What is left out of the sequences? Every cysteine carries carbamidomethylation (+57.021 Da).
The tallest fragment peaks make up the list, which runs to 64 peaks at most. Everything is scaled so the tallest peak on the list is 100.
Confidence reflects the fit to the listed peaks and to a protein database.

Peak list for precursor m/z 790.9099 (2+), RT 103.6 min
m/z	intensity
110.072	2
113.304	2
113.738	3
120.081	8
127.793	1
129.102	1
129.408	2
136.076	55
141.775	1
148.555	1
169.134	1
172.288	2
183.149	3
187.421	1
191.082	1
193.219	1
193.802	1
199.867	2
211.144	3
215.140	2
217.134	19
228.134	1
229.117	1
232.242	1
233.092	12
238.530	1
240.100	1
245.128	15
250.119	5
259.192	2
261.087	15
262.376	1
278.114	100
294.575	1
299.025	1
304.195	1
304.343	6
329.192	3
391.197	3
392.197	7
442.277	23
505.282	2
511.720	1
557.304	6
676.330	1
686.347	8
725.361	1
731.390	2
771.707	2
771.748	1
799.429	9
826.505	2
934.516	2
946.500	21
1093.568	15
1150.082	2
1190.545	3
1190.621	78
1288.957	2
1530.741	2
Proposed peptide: YNIPFFLEDLGPR
Posterior probability: 99%
Mods: none; Molecular formula: C76H109N17O20; Precursor mass error: +1.1 ppm; Bond coverage: 9 of 12; Order not fixed by the main ion series: Y1-N2, G11-R13
Labelled peaks: b2 at 278.114; y10 at 1190.621; immonium Y at 136.076; y4 at 442.277; y8 at 946.500; internal PF-28 at 217.134; internal PF at 245.128; b2-17 at 261.087; y9 at 1093.568; y7 at 799.429; y6 at 686.347; immonium F at 120.081; internal PFF at 392.197; y5 at 557.304; a2 at 250.119; internal IP at 211.144; y3 at 329.192; internal IP-28 at 183.149; b3 at 391.197; internal IPFF at 505.282; internal NI at 228.134; internal DL at 229.117

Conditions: enzyme=trypsin. Measurements were performed with Q Exactive as the instrument.